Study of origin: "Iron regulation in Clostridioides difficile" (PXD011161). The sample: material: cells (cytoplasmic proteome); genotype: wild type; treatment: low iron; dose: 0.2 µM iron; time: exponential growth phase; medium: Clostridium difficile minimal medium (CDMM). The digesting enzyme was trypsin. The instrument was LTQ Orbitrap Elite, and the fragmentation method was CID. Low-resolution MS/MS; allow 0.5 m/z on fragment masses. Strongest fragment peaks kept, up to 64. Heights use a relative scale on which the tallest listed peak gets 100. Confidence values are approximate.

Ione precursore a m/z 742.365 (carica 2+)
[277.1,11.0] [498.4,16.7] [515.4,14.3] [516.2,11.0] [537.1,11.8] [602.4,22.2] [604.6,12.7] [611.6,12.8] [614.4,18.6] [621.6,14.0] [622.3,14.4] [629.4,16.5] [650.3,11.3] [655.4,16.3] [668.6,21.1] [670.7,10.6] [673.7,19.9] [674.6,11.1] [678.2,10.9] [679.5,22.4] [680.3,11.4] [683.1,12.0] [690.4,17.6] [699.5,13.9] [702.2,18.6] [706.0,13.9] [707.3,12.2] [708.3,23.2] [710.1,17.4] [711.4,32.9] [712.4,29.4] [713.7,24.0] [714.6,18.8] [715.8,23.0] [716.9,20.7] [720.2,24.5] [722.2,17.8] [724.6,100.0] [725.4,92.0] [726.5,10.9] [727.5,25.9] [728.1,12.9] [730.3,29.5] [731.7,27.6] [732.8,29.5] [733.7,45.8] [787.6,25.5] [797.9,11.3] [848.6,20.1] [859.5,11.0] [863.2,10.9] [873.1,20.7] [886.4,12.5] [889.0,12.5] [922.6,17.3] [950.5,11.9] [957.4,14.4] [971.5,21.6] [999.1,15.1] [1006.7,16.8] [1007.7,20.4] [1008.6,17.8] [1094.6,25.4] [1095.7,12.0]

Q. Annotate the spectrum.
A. y4 (515.4) | y5 +S (602.4) | y7 +NA (787.6) | y8 +Y (950.5) | y9 +G (1007.7) | y10 +S (1094.6) | y11^2 +I (604.6) | y12^2 +M[Oxidation] (678.2) | b2 +EM[Oxidation] (277.1) | y4-NH3 (498.4) | b6-H2O (679.5) | p-H2O^2 (733.7) | b6-H2O M+1 (680.3) | y10 M+1 (1095.7)

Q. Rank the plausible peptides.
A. EM[Oxidation]ISGYNASNIIR (confident)

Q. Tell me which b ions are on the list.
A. b2.